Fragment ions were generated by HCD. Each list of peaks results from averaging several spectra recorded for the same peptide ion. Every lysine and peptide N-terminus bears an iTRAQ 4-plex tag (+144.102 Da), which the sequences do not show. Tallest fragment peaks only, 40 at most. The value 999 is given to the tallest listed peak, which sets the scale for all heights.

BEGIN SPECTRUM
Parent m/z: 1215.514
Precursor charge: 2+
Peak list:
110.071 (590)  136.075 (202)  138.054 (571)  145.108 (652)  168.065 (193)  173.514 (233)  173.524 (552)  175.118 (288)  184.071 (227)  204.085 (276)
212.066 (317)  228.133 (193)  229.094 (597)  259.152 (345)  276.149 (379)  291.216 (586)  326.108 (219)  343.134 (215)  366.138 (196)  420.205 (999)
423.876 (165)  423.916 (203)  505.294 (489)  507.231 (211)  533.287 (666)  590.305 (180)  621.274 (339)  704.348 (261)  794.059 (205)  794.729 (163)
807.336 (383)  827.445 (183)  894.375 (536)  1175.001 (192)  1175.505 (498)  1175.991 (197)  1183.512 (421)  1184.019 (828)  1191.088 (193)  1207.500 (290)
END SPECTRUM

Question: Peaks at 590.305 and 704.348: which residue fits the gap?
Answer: The match is asparagine (N): gap 114.043, residue mass 114.043.

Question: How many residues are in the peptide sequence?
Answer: The peptide is 21 residues long.

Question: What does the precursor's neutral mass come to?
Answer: M = (m/z − 1.00728) × 2 = 2429.013 Da.

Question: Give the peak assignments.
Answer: 145.11 [intact tag], 175.12 [y1], 228.13 [int GIG], 276.15 [b1], 420.21 [b3], 505.29 [a4], 507.23 [y4], 533.29 [b4], 590.31 [b5], 621.27 [y5], 704.35 [b6], 807.34 [y7], 894.38 [y8], 1183.51 [parent-CH4SO^2], 1184.02 [parent-CH4SO^2+i]

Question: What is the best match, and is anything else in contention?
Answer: {"MSGIGNNM[Oxidation]DDNNISGENNMSR": "high"}